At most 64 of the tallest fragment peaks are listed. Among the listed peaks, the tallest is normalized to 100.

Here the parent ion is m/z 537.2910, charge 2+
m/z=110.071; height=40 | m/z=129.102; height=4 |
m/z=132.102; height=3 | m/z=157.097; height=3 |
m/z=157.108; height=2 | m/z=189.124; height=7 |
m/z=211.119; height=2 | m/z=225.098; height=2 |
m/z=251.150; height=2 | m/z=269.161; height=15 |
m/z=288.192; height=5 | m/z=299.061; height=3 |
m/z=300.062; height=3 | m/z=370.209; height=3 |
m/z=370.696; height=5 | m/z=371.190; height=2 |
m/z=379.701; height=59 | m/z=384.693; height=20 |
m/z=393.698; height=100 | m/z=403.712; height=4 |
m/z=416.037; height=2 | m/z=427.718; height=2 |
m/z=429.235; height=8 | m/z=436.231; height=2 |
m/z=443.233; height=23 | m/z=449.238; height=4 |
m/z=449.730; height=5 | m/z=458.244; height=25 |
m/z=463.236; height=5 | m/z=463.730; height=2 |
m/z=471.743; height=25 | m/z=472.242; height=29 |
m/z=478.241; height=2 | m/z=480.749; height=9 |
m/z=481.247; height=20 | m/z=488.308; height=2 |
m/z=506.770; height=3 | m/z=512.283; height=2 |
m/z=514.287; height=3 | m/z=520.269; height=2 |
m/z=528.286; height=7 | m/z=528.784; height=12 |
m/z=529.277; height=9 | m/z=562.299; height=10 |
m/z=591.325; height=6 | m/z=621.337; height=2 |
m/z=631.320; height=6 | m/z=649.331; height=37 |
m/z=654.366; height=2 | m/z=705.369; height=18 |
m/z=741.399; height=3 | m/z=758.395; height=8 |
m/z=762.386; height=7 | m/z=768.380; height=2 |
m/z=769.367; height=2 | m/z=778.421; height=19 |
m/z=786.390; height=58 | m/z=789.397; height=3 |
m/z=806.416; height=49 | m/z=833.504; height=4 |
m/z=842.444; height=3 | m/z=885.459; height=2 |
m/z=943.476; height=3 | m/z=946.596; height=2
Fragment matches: imm H 110.071; int. VG-CO 129.102; y1+ 132.102; int. VG 157.097; y2+ 189.124; int. SH 225.098; y3+ 288.192; b6-H2O++ 384.693; b6++ 393.698; b7++ 443.233; b8++ 471.743; b8++ 13C 472.242; y5+ 512.283; p-H2O++ 528.286; b4+ 562.299; a5+ 621.337; b5-H2O+ 631.320; b5+ 649.331; a6+ 758.395; b6-H2O+ 768.380; b6-NH3+ 769.367; b6+ 786.390; b7+ 885.459
Plausible peptides:
1. RIYESHVGI (99%)
Mods: none; Molecular formula: C48H76N14O14; Calculated mass: 1072.5665 Da; Error: +0.8 ppm; Matched intensity: 54%; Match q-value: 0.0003; Source protein: 1,4-alpha-glucan-branching enzyme (GBE1, Q04446); Neutral mass: 1072.567 Da; Residues the ladder does not order: R1-E4
Further peaks fit a co-eluting peptide: RYASINTHL (2+, m/z 537.79): y2+ 269.161; y3+ 370.209; b4+ 478.241; b5+ 591.325; b6+ 705.369; b7+ 806.416; b8+ 943.476

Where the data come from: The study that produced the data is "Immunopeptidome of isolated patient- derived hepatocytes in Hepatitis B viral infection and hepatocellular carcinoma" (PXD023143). Material from Homo sapiens was analysed. Experimental condition: extract: HLA-I bound peptides (immunoprecipitation). Prep note: protease digestion skipped. How were the spectra acquired? On Orbitrap Fusion Lumos, using HCD.